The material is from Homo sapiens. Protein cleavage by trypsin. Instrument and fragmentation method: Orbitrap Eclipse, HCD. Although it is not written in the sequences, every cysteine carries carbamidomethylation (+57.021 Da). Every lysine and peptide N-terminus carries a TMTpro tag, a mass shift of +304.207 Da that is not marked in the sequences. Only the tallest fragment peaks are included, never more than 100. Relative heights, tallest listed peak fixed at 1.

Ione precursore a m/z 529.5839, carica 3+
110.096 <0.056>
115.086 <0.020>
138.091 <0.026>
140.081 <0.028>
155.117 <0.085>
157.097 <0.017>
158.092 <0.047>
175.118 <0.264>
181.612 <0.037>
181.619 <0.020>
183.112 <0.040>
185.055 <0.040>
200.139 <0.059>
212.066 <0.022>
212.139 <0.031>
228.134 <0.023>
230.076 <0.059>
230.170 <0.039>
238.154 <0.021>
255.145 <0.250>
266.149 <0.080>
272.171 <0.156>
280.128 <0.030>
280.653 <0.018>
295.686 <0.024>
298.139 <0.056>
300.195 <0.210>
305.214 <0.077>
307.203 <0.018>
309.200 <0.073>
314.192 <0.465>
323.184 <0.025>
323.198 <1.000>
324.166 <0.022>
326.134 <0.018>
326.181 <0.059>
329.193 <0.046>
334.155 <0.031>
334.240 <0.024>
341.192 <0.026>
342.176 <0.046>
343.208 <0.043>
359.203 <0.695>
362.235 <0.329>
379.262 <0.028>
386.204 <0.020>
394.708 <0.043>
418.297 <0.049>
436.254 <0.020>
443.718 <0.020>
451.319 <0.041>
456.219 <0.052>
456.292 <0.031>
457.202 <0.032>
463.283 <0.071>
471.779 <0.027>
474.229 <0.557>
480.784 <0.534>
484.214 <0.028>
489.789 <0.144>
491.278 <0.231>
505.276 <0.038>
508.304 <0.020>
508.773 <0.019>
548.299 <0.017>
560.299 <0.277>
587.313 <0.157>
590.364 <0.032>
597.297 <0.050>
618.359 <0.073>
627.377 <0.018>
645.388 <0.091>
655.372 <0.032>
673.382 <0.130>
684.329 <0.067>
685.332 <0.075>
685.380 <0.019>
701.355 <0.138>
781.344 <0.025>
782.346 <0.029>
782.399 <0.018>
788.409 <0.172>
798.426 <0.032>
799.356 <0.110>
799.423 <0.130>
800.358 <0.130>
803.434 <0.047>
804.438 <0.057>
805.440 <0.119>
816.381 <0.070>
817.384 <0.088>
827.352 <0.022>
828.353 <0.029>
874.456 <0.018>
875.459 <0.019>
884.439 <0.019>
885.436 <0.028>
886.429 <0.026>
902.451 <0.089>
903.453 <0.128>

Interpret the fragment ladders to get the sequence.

Taking the precursor at m/z 529.5839 with its charge of 3+, we get a neutral mass of 1585.730 Da.

y-ion ladder, read starting at the C-terminus, from H2O plus a proton (19.018):
y1 175.118: +156.100 = R
y2 272.171: +97.053 = P
y3 359.203: +87.032 = S
y4 474.229: +115.026 = D
y5 587.313: +113.084 = L/I
y6 701.355: +114.042 = N
y7 816.381: +115.026 = D
From: last y ion; to: whole peptide (MH+); difference: 770.36 = a stretch that the mass alone does not identify

The b ions, taken from the N-terminus, build up from a proton (1.007):
b1 362.235: +361.228 = G with the terminal +304.21
b2 491.278: +129.043 = E

From b 491.278, y 816.381 and the neutral mass: 280.09 = a stretch that the mass alone does not identify

So far the sequence reads GE(280.09 Da)DNLDSPR, with masses in place of the unread parts. Mass does not tell L from I, so L stands for either.

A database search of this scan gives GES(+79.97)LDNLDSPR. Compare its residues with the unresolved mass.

S(+79.97)L accounts for the 280.09 gap (calc. 280.082).
Peptide mass: 1585.731 Da (calculated).

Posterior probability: 99%
Ion assignments: 359.203 y3; 474.229 y4; 362.235 b1; 560.299 b3-H3PO4; 175.118 y1; 255.145 y2-NH3; 491.278 b2; 788.409 b5-H3PO4; 587.313 y5; 272.171 y2; 701.355 y6; 673.382 b4-H3PO4; 799.356 y7-NH3; 902.451 b6-H3PO4; 305.214 tag ion; 463.283 a2; 816.381 y7; 684.329 y6-NH3; 200.139 NL-CO internal; 230.076 DN internal; 456.219 y4-H2O; 158.092 y1-NH3; 342.176 y3-NH3; 457.202 y4-NH3; 341.192 y3-H2O; 334.240 a1; 228.134 NL internal